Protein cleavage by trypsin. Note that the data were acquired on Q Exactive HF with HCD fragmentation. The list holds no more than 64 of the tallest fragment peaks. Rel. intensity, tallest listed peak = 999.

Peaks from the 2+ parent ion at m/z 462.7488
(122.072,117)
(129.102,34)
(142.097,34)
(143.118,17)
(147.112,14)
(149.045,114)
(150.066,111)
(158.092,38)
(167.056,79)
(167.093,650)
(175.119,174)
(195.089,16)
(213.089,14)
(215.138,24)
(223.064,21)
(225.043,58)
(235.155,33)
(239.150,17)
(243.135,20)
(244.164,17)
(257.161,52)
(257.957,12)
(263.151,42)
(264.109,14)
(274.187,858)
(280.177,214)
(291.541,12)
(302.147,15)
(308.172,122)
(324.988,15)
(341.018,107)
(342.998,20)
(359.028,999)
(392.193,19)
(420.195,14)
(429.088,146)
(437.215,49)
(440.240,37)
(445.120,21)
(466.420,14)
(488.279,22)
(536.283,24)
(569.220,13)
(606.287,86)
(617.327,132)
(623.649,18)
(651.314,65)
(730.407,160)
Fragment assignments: 175.119: y1+ +R, 274.187: y2+ +V, 488.279: y4+ +VD, 617.327: y5+ +E, 730.407: y6+ +L, 308.172: b2+ +H(+57.02)L, 437.215: b3+ +E, 536.283: b4+ +V, 651.314: b5+ +D, 158.092: y1-NH3+, 257.161: y2-NH3+, 167.093: a1+, 280.177: a2+, 215.138: int. LE-CO, 243.135: int. LE
Leading candidate: H(+57.02)LEVDVR
Certainty: 60%
Not ruled out: (+57.02)-HLEVDVR, probability 30%
Localization is not certain.
Observed mass: 923.483 Da